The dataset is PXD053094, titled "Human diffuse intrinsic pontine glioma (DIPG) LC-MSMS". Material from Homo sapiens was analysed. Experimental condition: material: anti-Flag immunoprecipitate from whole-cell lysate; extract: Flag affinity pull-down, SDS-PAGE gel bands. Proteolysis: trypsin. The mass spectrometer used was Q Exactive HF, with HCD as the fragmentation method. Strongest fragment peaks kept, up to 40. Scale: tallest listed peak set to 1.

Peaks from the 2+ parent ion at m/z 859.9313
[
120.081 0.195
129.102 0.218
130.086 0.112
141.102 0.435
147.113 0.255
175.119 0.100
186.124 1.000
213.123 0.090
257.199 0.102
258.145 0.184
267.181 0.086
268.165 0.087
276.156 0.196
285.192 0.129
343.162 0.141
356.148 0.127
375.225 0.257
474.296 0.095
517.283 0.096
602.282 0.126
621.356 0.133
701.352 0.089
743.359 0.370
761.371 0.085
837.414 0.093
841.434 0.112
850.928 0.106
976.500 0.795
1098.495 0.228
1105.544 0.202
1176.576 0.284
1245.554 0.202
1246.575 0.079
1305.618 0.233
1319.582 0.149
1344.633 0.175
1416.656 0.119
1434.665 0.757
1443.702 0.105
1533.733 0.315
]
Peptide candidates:
1. [Carbamidomethyl]-KVEEAEPEEFVVEK | highly likely
Modified residues: carbamidomethylation on the N-terminus
Formula: C76H119N17O28
Calculated mass: 1717.8410 Da
Error: +4.1 ppm
Intensity explained: 84%
Bonds covered: 11 of 13
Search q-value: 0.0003
From protein: Chromobox protein homolog 3 (CBX3, Q13185)
Taxon: Homo sapiens
Neutral mass: 1717.848 Da
Order not fixed by the main ion series: P7-E9
Assignments: imm(F) 120.081, y1-H2O 129.102, y1-NH3 130.086, y1 147.113, b1 186.124, a2 257.199, y2-H2O 258.145, b2-H2O 267.181, b2-NH3 268.165, y2 276.156, b2 285.192, int EPE 356.148, y3 375.225, y4 474.296, int PEEFV 602.282, y5 621.356, int PEEFVV 701.352, b6 743.359, p-H2O^2+ 850.928, y8 976.500, b9 1098.495, y9 1105.544, y10 1176.576, b10 1245.554, y11 1305.618, b11 1344.633, y12-H2O 1416.656, y12 1434.665, b12 1443.702, y13 1533.733